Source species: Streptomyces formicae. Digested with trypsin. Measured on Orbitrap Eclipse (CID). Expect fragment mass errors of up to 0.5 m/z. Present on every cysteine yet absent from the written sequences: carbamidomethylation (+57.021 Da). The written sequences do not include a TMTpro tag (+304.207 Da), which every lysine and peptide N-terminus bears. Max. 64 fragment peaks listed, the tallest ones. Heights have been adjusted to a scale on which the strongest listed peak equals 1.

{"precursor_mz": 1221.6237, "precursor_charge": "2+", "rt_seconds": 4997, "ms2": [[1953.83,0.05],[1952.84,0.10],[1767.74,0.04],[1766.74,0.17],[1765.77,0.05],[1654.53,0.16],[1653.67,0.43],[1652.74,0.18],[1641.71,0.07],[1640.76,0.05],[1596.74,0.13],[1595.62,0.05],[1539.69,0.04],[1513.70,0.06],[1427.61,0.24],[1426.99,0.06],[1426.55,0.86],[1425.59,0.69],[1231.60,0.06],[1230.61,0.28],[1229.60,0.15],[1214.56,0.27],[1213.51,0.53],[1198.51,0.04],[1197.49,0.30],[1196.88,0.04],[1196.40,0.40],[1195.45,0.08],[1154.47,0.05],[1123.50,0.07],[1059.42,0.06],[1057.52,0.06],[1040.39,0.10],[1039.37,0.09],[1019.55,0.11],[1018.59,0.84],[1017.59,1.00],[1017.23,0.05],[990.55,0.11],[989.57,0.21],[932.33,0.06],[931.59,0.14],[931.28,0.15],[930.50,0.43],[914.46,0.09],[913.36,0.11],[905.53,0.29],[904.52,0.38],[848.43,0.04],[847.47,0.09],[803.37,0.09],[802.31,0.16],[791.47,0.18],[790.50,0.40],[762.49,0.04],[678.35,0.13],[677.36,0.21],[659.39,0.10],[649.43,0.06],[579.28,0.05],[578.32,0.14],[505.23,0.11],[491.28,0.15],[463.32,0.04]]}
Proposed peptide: WSVIGGIPDPGEQPAECAVR (firm)
Modifications: only the fixed ones
Chemical formula: C101[13C]7H169N27[15N]2O33S
Cleavages seen: 12 of 19
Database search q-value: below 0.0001
Organism: Streptomyces formicae
Measured neutral mass: 2441.233 Da
Interpreted peaks:
505.23 y4
802.31 y7
930.50 y8
1059.42 y9
1213.51 y11
1425.59 y13
1595.62 y15
1652.74 y16
1765.77 y17
491.28 b1
578.32 b2
677.36 b3
790.50 b4
847.47 b5
904.52 b6
1017.59 b7
1229.60 b9
1640.76 b13
913.36 y8-NH3
1195.45 y11-H2O
659.39 b3-H2O
463.32 a1
649.43 a3
762.49 a4
989.57 a7
579.28 b2 13C
791.47 b4 13C
803.37 y7 13C
848.43 b5 13C
1214.56 y11 13C